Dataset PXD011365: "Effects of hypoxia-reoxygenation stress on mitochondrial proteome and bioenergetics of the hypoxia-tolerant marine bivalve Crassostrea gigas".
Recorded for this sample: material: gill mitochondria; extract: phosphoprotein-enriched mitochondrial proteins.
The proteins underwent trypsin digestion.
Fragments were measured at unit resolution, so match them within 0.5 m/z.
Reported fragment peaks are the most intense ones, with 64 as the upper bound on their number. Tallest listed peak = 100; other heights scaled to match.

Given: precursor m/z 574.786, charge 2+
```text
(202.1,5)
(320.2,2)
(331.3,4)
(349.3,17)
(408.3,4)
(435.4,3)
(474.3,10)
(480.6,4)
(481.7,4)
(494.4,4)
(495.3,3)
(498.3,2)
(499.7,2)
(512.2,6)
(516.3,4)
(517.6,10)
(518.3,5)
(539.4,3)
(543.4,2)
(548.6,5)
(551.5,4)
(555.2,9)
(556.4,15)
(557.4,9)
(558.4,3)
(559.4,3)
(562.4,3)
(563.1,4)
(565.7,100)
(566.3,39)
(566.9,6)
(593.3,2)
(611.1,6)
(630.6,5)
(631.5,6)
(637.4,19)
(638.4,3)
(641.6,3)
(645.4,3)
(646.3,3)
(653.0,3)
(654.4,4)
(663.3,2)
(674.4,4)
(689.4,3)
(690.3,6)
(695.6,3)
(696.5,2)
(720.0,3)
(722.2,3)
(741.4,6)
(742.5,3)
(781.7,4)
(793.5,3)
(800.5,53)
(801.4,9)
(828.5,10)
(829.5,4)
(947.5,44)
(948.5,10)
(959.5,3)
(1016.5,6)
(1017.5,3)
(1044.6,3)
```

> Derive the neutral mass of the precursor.
In daltons, 1147.557, from (m/z − 1.00728) × 2.

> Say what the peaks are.
474.3 = y4 | 637.4 = y5 | 800.5 = y6 | 947.5 = y7 | 202.1 = b2 | 349.3 = b3 | 512.2 = b4 | 1016.5 = y8-H2O | 331.3 = b3-H2O | 565.7 = precursor-H2O 2+ | 638.4 = y5 isotope | 801.4 = y6 isotope | 948.5 = y7 isotope

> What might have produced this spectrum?
#1 NSFYYDVLK (confident)

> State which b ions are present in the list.
b2, b3 and b4.

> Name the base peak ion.
The ion precursor-H2O 2+ accounts for m/z 565.7: the whole peptide after loss of water.